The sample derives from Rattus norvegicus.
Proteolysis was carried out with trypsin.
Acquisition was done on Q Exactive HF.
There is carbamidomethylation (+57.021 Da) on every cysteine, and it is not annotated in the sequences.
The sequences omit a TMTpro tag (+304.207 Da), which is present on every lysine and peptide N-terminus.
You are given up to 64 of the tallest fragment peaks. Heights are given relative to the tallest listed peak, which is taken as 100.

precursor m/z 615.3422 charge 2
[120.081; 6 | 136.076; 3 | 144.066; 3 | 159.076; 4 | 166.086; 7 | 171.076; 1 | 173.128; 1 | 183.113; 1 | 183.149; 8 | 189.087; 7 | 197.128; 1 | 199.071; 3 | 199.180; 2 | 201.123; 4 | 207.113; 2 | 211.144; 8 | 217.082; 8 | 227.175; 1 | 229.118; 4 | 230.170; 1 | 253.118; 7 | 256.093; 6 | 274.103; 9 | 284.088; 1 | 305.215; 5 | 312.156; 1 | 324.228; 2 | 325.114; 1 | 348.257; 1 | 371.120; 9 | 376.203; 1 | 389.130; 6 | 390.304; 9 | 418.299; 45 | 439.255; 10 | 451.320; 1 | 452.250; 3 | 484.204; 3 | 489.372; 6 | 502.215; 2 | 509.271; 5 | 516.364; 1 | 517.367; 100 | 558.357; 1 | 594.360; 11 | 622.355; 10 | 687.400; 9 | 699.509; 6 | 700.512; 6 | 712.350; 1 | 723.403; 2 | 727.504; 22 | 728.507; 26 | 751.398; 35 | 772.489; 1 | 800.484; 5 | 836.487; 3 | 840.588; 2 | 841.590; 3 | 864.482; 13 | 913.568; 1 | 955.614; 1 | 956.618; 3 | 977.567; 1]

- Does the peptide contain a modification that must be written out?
  Yes, specifically oxidation on M1.

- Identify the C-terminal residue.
  Residue: phenylalanine (F).

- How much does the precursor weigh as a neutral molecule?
  Neutral mass = 2 × (m/z − 1.00728) = 1228.670 Da.

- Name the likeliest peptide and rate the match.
  M[+15.9949]GIEILSF (0.99)

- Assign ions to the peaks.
  - imm. F, 120.081
- y1, 166.086
- y2, 253.118
- cleaved tag, 305.215
- b1, 452.250
- b2, 509.271
- b3-CH4SO, 558.357
- a3, 594.360
- b3, 622.355
- b4-CH4SO, 687.400
- a4, 723.403
- b4, 751.398
- b5-CH4SO, 800.484
- a5, 836.487
- b5, 864.482
- b6-CH4SO, 913.568
- b6, 977.567

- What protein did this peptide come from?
  Flotillin-2 (Flot2, Q9Z2S9), residues 145 to 152.

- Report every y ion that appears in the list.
  y1 and y2.

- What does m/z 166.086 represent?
  The peak at m/z 166.086 comes from y1, that is, the last residue (F), charge 1+.

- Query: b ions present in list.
  b1, b2, b3, b4, b5 and b6.